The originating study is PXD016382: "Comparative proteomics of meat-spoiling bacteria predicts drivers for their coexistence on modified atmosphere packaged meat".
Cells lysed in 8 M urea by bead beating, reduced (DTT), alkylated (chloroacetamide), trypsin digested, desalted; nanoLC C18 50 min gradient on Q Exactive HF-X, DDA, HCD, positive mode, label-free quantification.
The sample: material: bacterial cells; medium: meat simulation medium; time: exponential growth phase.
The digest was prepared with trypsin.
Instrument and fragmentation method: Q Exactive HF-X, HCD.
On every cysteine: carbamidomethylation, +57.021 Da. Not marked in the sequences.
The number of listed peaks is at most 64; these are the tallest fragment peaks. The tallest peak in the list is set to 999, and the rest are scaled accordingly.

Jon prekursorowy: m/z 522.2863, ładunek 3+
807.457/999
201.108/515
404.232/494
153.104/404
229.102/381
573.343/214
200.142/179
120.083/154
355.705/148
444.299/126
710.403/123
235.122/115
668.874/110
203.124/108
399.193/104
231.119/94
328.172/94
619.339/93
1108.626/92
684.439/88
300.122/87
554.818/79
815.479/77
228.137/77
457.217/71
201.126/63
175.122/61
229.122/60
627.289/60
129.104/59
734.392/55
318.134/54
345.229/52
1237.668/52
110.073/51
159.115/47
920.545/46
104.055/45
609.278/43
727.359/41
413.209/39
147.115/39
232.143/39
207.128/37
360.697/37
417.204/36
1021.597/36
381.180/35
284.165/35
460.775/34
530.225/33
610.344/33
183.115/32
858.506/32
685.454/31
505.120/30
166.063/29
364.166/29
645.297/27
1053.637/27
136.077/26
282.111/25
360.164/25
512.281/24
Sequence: PMVESTIPHEVIGR
Assignment confidence: very strong
Competing matches: none in contention
PTMs: none | Elemental formula: C68H113N19O21S | Precursor error: +18.6 ppm | Matched intensity: 73% | Bonds covered: 13 of 13 | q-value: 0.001 | From protein: Small ribosomal subunit protein uS5 (rpsE, A0AAW9JV27) | Protein's organism: Carnobacterium maltaromaticum | Cleavage: one end was not made by the enzyme | Order taken from the database: none
Matched peaks:
807.457/999 [y7]
201.108/515 [a2]
404.232/494 [y7(2+)]
153.104/404 [?]
229.102/381 [b2]
573.343/214 [y5]
200.142/179 [?]
120.083/154 [?]
355.705/148 [y6(2+)]
444.299/126 [y4]
710.403/123 [y6]
235.122/115 [internal-PH]
668.874/110 [y12(2+)]
203.124/108 [internal-MV-28]
399.193/104 [?]
231.119/94 [internal-MV]
328.172/94 [b3]
619.339/93 [y11(2+)]
1108.626/92 [y10]
684.439/88 [?]
300.122/87 [internal-EST-18]
554.818/79 [y10(2+)]
815.479/77 [?]
228.137/77 [?]
457.217/71 [b4]
201.126/63 [internal-VE-28]
175.122/61 [y1]
229.122/60 [internal-VE]
627.289/60 [b6-18]
129.104/59 [?]
734.392/55 [y13(2+)]
318.134/54 [internal-EST]
345.229/52 [y3]
1237.668/52 [y11]
110.073/51 [imm H]
159.115/47 [?]
920.545/46 [y8]
104.055/45 [imm M]
609.278/43 [?]
727.359/41 [?]
413.209/39 [?]
147.115/39 [?]
232.143/39 [y2]
207.128/37 [internal-PH-28]
360.697/37 [?]
417.204/36 [internal-VEST]
1021.597/36 [y9]
381.180/35 [?]
284.165/35 [?]
460.775/34 [y8(2+)]
530.225/33 [?]
610.344/33 [?]
183.115/32 [?]
858.506/32 [?]
685.454/31 [?]
505.120/30 [?]
166.063/29 [?]
364.166/29 [internal-PHE]
645.297/27 [b6]
1053.637/27 [?]
136.077/26 [?]
282.111/25 [?]
360.164/25 [internal-MVE]
512.281/24 [?]